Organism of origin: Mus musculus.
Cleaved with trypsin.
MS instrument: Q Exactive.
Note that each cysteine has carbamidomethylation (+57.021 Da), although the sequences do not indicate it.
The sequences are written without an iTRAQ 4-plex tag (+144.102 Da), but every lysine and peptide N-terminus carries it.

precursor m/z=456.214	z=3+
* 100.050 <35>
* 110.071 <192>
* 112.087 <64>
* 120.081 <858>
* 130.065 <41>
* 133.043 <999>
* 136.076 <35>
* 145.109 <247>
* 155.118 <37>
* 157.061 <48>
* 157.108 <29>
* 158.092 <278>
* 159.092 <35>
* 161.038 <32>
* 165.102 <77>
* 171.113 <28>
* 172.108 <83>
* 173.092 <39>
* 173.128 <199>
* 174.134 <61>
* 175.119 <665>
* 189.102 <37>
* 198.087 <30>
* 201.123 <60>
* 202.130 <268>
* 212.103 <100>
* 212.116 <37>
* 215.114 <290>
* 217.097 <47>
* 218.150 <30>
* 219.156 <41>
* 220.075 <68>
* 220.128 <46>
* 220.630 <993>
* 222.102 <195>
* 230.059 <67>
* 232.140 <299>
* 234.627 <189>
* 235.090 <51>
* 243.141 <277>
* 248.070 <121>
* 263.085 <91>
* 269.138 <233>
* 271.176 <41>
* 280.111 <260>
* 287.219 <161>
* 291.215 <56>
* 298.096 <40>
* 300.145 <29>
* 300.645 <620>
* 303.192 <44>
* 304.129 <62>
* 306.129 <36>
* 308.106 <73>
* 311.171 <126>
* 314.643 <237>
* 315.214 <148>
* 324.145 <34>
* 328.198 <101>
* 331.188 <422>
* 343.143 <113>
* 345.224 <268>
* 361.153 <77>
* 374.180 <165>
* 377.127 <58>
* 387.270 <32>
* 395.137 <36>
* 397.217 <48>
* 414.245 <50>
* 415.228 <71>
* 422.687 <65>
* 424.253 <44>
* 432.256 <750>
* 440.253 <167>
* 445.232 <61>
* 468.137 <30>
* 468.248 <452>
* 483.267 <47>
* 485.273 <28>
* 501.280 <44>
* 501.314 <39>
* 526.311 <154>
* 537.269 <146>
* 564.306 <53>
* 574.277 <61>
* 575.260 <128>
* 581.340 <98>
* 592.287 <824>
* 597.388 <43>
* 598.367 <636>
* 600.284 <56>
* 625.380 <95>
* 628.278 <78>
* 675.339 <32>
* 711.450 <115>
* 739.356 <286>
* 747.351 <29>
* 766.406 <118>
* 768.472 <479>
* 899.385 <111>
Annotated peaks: 175.12 = y1 +R; 232.14 = y2 +G; 345.22 = y3 +L; 432.26 = y4 +S; 592.29 = y5 +C; 739.36 = y6 +F; 899.39 = y7 +C; 331.19 = b1 +W; 468.25 = b2 +H; 234.63 = b2 2+; 628.28 = b3 +C; 314.64 = b3 2+; 157.11 = y1-H2O; 158.09 = y1-NH3; 215.11 = y2-NH3; 328.20 = y3-NH3; 414.25 = y4-H2O; 415.23 = y4-NH3; 574.28 = y5-H2O; 575.26 = y5-NH3; 303.19 = a1; 440.25 = a2; 600.28 = a3; 171.11 = internal-LG; 173.13 = internal-SL-CO; 201.12 = internal-SL; 220.08 = internal-CS-CO; 230.06 = internal-CS-H2O; 248.07 = internal-CS; 280.11 = internal-CF-CO; 298.10 = internal-HC; 308.11 = internal-CF; 343.14 = internal-CSL-H2O; 361.15 = internal-CSL; 377.13 = internal-FCS-H2O; 395.14 = internal-FCS; 468.14 = internal-CFC; 110.07 = imm. H; 112.09 = imm. R-NH3; 120.08 = imm. F; 133.04 = imm. C(cam); 159.09 = imm. W; 145.11 = cleaved tag
Sequences that fit: {"WHCFCSLGR": "99%"}
Mods: only the fixed ones
Molecular formula: C57[13C]3H87N18[15N]O14S2
Theoretical neutral mass: 1365.6192 Da
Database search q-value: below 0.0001
Protein: Predicted gene, 49661 (Gm49661, A0A1L1STL9)
Organism: Mus musculus
Observed mass: 1365.620 Da